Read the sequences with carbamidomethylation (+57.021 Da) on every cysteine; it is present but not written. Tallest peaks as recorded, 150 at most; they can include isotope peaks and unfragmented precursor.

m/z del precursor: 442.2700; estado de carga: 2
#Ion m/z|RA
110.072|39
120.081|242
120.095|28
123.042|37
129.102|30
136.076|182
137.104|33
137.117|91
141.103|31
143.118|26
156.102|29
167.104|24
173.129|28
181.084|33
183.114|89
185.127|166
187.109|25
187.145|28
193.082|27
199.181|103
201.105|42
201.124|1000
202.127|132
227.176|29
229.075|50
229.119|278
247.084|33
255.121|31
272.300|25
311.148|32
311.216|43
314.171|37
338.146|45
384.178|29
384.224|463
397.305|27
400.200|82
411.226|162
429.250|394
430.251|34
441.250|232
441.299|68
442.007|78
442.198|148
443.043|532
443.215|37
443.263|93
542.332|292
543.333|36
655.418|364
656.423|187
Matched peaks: 185.127 y1; 429.250 y3; 542.332 y4; 655.418 y5; 229.119 b2; 201.124 a2; 199.181 internal-II-28; 227.176 internal-II; 120.081 immonium F; 202.127 a2 M+1; 430.251 y3 M+1; 543.333 y4 M+1; 656.423 y5 M+1
Proposed sequence: DIILPFR(+10.01)
Confidence: high
Precursor mass error: +5.9 ppm | Bond coverage: 4 of 6 | Source protein: AP-2 complex subunit mu (AP2M1, Q96CW1) | Location: 282-288 | Residues the ladder does not order: D1-I2, P5-F6

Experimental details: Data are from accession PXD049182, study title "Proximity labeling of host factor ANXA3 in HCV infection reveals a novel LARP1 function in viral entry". Proteins were subjected to digestion with trypsin. How were the spectra acquired? On Q Exactive, using HCD.